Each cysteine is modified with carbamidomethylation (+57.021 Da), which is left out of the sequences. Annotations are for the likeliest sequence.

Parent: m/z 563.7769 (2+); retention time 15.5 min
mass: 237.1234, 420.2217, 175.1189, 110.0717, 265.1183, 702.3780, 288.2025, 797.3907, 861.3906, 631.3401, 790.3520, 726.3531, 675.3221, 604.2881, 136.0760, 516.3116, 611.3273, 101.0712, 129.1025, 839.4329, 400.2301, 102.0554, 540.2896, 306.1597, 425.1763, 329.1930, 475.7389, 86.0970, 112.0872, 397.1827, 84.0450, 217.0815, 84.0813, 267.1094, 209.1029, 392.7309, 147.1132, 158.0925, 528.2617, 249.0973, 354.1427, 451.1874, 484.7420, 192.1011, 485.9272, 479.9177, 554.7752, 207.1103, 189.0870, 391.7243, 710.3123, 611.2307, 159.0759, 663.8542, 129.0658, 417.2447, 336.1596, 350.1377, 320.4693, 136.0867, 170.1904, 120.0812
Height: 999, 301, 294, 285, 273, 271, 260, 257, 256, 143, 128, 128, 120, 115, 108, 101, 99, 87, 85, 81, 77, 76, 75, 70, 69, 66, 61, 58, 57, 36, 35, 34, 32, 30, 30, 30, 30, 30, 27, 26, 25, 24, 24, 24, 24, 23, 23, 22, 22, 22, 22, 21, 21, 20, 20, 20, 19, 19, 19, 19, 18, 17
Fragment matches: 175.12 = y1; 288.20 = y2; 417.24 = y3; 516.31 = y4; 631.34 = y5; 702.38 = y6; 839.43 = y7; 420.22 = y7^2; 484.74 = y8^2; 528.26 = y9^2; 159.08 = b2; 425.18 = b4; 710.31 = b7; 158.09 = y1-NH3; 475.74 = y8-H2O^2; 397.18 = a4; 554.78 = precursor-H2O^2; 354.14 = int SEH; 84.05 = imm(E-H2O); 86.10 = imm(L/I); 102.06 = imm(E); 110.07 = imm(H); 112.09 = imm(R-NH3)
Candidates, best first:
- ASEHADVEIR	0.99
Mods: none | Calculated mass: 1125.5415 Da | Precursor error: -2.0 ppm | Explained intensity: 40% | Protein: Flavin-dependent thymidylate synthase (thyX, Q0RDU1) | Protein positions: 207-216 | Observed mass: 1125.539 Da | Stretches of unproven order: none
Probable second peptide in the scan: TYADAGM[Oxidation]APGR (2+, m/z 563.25): 265.12 = b2; 329.19 = y3; 400.23 = y4; 604.29 = y6; 675.32 = y7; 790.35 = y8; 861.39 = y9

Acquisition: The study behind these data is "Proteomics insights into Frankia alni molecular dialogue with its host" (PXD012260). The biological material was derived from Frankia alni ACN14a. Experimental condition: strain: ACN14a. The protein sample was treated with trypsin for digestion. MS instrument: Q Exactive.